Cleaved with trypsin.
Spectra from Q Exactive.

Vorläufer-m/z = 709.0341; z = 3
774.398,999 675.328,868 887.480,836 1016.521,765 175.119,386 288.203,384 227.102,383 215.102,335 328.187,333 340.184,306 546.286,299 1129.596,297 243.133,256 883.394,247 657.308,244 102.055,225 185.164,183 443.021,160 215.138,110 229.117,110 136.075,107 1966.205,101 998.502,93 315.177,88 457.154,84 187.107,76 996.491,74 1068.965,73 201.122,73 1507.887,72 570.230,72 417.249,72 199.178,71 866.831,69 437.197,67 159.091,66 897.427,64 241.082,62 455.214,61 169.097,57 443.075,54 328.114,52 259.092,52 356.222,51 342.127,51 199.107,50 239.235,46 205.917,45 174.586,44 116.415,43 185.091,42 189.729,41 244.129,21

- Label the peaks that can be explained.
  102.055 is imm E, 175.119 is y1, 187.107 is a2, 199.107 is internal PE-CO, 201.122 is internal DL-CO, 215.102 is b2, 215.138 is internal EL-CO, 227.102 is internal PE, 229.117 is internal DL, 241.082 is internal EE-H2O, 243.133 is internal EL, 259.092 is internal EE, 288.203 is y2, 328.114 is internal DDP, 328.187 is b3, 340.184 is internal PEL, 342.127 is internal DPE, 417.249 is y3, 455.214 is internal DPEL, 457.154 is internal DDPE, 546.286 is y4, 657.308 is b6, 675.328 is y5, 774.398 is y6, 883.394 is b8, 887.480 is y7, 996.491 is b9, 998.502 is y8-H2O, 1016.521 is y8, 1129.596 is y9

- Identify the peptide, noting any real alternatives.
  VDLVDDPELIELVEEEIR
Confidence: almost certain, 99%

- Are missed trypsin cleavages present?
  Zero missed sites.

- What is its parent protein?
  Elongation factor Tu (tuf, A0AA87NW34, Treponema medium), residues 138 to 155.